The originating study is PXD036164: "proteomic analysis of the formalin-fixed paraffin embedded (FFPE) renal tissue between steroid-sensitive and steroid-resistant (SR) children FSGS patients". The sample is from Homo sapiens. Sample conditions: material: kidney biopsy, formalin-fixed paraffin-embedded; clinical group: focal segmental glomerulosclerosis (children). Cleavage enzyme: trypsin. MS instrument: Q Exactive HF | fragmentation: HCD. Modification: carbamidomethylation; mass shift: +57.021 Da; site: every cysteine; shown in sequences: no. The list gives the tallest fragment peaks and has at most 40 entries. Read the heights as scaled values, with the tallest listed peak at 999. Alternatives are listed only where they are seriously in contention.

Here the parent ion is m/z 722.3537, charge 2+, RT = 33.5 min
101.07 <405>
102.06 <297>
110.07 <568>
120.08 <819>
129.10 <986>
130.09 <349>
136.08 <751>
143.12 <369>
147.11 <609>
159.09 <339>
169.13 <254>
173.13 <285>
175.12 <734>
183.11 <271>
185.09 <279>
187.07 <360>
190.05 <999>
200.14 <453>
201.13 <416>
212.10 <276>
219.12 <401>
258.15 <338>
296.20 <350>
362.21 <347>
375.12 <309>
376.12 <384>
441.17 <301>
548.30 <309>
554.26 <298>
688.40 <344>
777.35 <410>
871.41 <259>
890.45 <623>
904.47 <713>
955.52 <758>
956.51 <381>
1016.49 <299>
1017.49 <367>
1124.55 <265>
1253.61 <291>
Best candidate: DPNNLLNDWSQK
Confidence: 90%
Modified residues: none
Elemental formula: C62H94N18O22
Mass error: +9.6 ppm
Matched intensity: 32%
Backbone bonds with an ion: 6 of 11
Protein: 26S proteasome non-ATPase regulatory subunit 12 (PSMD12, O00232)
Location: 420-431
Taxon: Homo sapiens
Ion assignments:
| m/z | ion |
|---|---|
| 147.11 | y1 |
| 362.21 | y3 |
| 548.30 | y4 |
| 777.35 | y6 |
| 890.45 | y7 |
| 441.17 | b4 |
| 554.26 | b5 |
| 129.10 | y1-18 |
| 130.09 | y1-17 |
| 258.15 | y2-17 |
| 185.09 | a2 |
| 101.07 | imm. Q |
| 159.09 | imm. W |